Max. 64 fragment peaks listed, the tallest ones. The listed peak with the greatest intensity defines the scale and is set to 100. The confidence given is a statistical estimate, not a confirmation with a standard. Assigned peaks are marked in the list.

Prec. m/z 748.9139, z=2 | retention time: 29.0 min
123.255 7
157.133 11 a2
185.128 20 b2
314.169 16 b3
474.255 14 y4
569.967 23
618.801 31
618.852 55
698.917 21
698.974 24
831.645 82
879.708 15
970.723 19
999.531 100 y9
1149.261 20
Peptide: ALEALPLVSEPETK 90%
Chemical formula: C67H113N15O23
Monoisotopic mass: 1495.8134 Da
Share of listed intensity explained: 35%
Protein match: DNA polymerase (SS50377_13679, V6LPX5)
Position in protein: 764-777
Precursor neutral mass: 1495.813 Da
Order not shown by the fragments: A1-L2, A4-L5, P6-E10, P11-K14

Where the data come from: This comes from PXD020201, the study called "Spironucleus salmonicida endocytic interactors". Sampled organism(s): Spironucleus salmonicida. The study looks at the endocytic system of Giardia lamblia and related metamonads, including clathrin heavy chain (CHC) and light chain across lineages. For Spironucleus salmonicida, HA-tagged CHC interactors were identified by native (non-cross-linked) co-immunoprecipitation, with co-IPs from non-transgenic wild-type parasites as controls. Experimental condition: extract: native anti-HA co-immunoprecipitation eluate. Proteins were cut into peptides with trypsin. Instrument of acquisition: Orbitrap Fusion Lumos.